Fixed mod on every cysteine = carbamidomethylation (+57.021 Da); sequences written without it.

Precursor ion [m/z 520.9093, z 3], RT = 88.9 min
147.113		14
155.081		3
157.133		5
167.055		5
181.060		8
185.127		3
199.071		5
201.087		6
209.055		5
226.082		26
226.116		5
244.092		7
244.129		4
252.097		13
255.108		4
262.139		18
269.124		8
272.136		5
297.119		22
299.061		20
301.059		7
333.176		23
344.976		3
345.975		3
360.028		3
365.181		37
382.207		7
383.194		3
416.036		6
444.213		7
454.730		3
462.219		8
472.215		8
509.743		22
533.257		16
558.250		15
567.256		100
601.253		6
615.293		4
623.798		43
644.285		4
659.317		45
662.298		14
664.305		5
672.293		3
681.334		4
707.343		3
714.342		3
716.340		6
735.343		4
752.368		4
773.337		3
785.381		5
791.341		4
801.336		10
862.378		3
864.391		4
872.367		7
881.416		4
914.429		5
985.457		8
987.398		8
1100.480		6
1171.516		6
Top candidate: ENALDRAEQ[Deamidated]AEADK
Posterior probability: 70%
Alternative assignments: ENAIDRAEQ[Deamidated]AEADK 25%
Measured neutral mass: 1559.706 Da
Fragment annotation, assuming the first: 147.113 is y1, 262.139 is y2, 333.176 is y3, 462.219 is y4, 533.257 is y5, 662.298 is y6, 791.341 is y7, 862.378 is y8, 509.743 is y9++, 567.256 is y10++, 623.798 is y11++, 659.317 is y12++, 716.340 is y13++, 244.092 is b2, 244.129 is y2-H2O, 444.213 is y4-H2O, 644.285 is y6-H2O, 773.337 is y7-H2O, 558.250 is y10-H2O++, 226.082 is b2-H2O, 297.119 is b3-H2O, 681.334 is b6-H2O, 752.368 is b7-H2O, 881.416 is b8-H2O, 157.133 is int AL-CO, 185.127 is int AL, 201.087 is int AE, 272.136 is int DR, 472.215 is int DRAE

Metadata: The sample comes from Homo sapiens. Sample conditions: strain: U2OS; material: whole cell lysate; method: SILAC (light vs heavy arginine), Q Exactive Top10 DDA. The digest was prepared with trypsin. Acquired with HCD fragmentation.